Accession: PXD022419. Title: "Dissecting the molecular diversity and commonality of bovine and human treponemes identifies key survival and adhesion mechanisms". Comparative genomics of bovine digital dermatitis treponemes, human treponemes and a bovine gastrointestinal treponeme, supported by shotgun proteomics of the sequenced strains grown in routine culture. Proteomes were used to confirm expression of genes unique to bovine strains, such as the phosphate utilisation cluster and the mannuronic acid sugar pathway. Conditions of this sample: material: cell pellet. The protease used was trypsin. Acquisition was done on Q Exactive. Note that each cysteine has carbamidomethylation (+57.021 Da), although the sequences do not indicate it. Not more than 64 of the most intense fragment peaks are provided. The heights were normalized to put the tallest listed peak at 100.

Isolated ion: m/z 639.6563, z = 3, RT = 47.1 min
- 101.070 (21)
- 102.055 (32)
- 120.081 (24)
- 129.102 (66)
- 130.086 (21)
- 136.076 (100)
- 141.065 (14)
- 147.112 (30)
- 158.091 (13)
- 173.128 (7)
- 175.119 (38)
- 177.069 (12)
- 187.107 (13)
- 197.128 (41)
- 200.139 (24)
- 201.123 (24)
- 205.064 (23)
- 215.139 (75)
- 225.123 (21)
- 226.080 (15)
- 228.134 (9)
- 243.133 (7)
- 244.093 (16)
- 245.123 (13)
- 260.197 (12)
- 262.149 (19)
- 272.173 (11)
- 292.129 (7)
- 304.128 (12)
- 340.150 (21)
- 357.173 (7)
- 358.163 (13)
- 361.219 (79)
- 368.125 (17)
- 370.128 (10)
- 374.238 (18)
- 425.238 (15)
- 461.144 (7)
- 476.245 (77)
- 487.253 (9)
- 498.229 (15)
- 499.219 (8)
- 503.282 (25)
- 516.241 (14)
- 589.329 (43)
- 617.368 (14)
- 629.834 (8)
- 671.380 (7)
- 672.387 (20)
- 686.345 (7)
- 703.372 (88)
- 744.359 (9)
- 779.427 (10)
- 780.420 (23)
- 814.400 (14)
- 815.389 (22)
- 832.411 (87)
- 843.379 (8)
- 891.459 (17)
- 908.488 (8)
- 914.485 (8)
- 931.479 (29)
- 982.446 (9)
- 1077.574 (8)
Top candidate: ELDIKDNGTVENIDVSR
Conf.: 99%
Formula: C79H133N23O32
Matched intensity: 54%
Cleavages seen: 10 of 16
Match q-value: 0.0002
Protein match: Uncharacterized protein (HMPREF9195_01905, A0AA87TEF7)
Position in protein: 99-115
Precursor neutral mass: 1915.947 Da
Labelled peaks:
* 102.055 = a1
* 158.091 = y1-NH3
* 173.128 = internal TV-CO
* 175.119 = y1
* 187.107 = internal VS
* 200.139 = internal NI-CO
* 201.123 = internal TV
* 215.139 = a2
* 225.123 = b2-H2O
* 226.080 = internal EN-H2O
* 228.134 = internal NI
* 243.133 = b2
* 244.093 = internal EN
* 245.123 = y2-NH3
* 262.149 = y2
* 340.150 = b3-H2O
* 357.173 = internal ENI
* 358.163 = b3
* 361.219 = y3
* 476.245 = y4
* 589.329 = y5
* 686.345 = y6-NH3
* 703.372 = y6
* 814.400 = y7-H2O
* 815.389 = y7-NH3
* 832.411 = y7
* 931.479 = y8